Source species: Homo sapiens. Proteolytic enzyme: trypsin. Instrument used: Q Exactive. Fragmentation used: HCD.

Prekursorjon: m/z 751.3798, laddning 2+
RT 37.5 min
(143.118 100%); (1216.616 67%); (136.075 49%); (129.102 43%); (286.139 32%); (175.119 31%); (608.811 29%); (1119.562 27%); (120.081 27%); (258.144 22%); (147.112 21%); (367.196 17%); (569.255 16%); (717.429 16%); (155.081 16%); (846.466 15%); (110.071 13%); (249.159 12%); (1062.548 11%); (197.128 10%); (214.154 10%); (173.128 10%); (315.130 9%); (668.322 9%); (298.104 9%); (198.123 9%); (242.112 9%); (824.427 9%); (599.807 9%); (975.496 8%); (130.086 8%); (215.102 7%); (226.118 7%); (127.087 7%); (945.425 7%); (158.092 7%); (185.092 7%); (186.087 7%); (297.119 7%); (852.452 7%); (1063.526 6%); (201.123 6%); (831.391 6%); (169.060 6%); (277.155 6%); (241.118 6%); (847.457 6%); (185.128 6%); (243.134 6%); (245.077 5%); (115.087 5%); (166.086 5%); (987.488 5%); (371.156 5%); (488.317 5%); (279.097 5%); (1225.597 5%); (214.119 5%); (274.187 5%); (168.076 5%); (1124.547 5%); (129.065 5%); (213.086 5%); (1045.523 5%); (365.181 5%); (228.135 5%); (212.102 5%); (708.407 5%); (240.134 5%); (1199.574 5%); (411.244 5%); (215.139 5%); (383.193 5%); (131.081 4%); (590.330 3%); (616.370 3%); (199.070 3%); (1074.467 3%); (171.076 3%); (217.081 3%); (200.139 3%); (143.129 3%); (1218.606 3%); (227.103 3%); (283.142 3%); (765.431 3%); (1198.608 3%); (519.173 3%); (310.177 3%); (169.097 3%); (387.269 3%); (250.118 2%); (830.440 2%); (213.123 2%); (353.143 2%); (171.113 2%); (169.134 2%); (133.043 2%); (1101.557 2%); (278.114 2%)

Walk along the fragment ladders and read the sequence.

Precursor m/z 751.3798 at 2+ works out to 1500.745 Da neutral mass.

y ladder, read from the C-terminal end, beginning with water plus a proton (19.018):
y1 175.119: +156.101 = R
y2 274.187: +99.068 = V
y3 387.269: +113.082 = L/I
y4 488.317: +101.048 = T
y6 717.429: +229.112 = a gap that could be Q + T
y7 846.466: +129.037 = E
y9 1062.548: +216.082 = a gap that could be D + T, or E + S
y10 1119.562: +57.014 = G
y11 1216.616: +97.054 = P
Difference between MH+ and the last y ion: 285.14 = a gap that could be E + R, or V + W

b ladder (N-terminus first), start = proton (1.007):
b1 171.113: +170.106 = L/I with the terminal +57.02
b2 286.139: +115.026 = D
b3 383.193: +97.054 = P

Reading, N- to C-terminus: (+57.02)-LDPG<gap 216.082>E<gap 229.112>TLVR (unresolved stretches are given as masses). Each L may be isoleucine.

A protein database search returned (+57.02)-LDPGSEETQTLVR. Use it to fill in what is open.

The gap of 216.082 is SE, calculated 216.075.
The gap of 229.112 is TQ, calculated 229.106.
Total: 1500.742 Da calculated, 1500.745 Da from the precursor.

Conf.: 0.85
Identified fragments:
- 143.118: a1
- 1216.616: y11
- 286.139: b2
- 175.119: y1
- 608.811: y11^2
- 1119.562: y10
- 258.144: a2
- 717.429: y6
- 155.081: int PG
- 846.466: y7
- 1062.548: y9
- 197.128: int TL-H2O
- 242.112: int PGS
- 599.807: y11-H2O^2
- 127.087: int PG-CO
- 158.092: y1-NH3
- 185.092: int DP-CO
- 371.156: int PGSE
- 488.317: y4
- 274.187: y2
- 213.086: int DP
- 1045.523: y9-NH3
- 365.181: b3-H2O
- 215.139: int TL
- 383.193: b3
- 199.070: int SE-H2O
- 217.081: int SE
- 1198.608: y11-H2O
- 387.269: y3
- 171.113: b1
- 1101.557: y10-H2O